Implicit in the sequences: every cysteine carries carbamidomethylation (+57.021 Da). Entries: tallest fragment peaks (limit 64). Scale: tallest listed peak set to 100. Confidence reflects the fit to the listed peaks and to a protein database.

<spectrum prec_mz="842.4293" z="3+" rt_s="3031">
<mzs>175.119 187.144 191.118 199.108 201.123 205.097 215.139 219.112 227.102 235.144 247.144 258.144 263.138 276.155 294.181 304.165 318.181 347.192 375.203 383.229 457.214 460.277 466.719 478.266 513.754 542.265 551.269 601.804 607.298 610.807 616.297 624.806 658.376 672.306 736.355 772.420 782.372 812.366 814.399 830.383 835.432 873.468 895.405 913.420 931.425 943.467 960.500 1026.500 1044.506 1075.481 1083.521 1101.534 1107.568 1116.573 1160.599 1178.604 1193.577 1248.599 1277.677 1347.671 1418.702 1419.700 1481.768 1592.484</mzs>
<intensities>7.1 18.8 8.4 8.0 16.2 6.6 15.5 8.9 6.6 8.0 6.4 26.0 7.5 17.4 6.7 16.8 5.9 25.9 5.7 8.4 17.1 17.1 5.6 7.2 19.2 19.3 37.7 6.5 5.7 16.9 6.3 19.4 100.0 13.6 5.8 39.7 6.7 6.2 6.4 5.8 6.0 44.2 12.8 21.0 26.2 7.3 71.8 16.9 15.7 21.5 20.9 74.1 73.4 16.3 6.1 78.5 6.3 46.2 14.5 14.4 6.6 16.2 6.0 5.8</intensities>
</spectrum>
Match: YVGHSQGTTIGFVAFSTNPTLAEK
Assignment confidence: 99%
Elemental formula: C114H173N29O36
Calculated mass: 2524.2598 Da
Intensity explained: 85%
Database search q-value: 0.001
Observed mass: 2524.266 Da
Termini: one end was not made by the enzyme
Assignments: TI-CO internal (187.144) | AF-CO internal (191.118) | PT internal (199.108) | GF internal (205.097) | TI internal (215.139) | AF internal (219.112) | a(2) (235.144) | FV internal (247.144) | y(2)-H2O (258.144) | b(2) (263.138) | y(2) (276.155) | GFV internal (304.165) | IGF internal (318.181) | y(3) (347.192) | GFVA internal (375.203) | PTLA internal (383.229) | b(4) (457.214) | y(4) (460.277) | b(10)-H2O++ (513.754) | b(11)-H2O++ (542.265) | b(11)++ (551.269) | b(12)-NH3++ (616.297) | b(12)++ (624.806) | y(6) (658.376) | b(6) (672.306) | y(7) (772.420) | b(8)-H2O (812.366) | b(8) (830.383) | y(8) (873.468) | b(9)-H2O (913.420) | b(9) (931.425) | y(9)-NH3 (943.467) | y(9) (960.500) | b(10)-H2O (1026.500) | b(10) (1044.506) | b(11)-H2O (1083.521) | b(11) (1101.534) | y(10) (1107.568) | y(11)-H2O (1160.599) | y(11) (1178.604) | b(12) (1248.599) | y(12) (1277.677) | b(13) (1347.671) | b(14) (1418.702) | y(14) (1481.768)

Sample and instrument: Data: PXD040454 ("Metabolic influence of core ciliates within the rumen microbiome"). The biological material was derived from Capra hircus. Genome-centric metaproteomics of rumen fluid from lactating cattle and goats fed a control diet or a diet supplemented with corn oil and wheat starch, to describe the metabolic niches of rumen protozoa (ciliates) relative to bacteria and their link to methane emission. This dataset holds goat rumen fluid metaproteomes. Sample conditions: material: rumen fluid. Digested with trypsin. Instrument of acquisition: Q Exactive HF.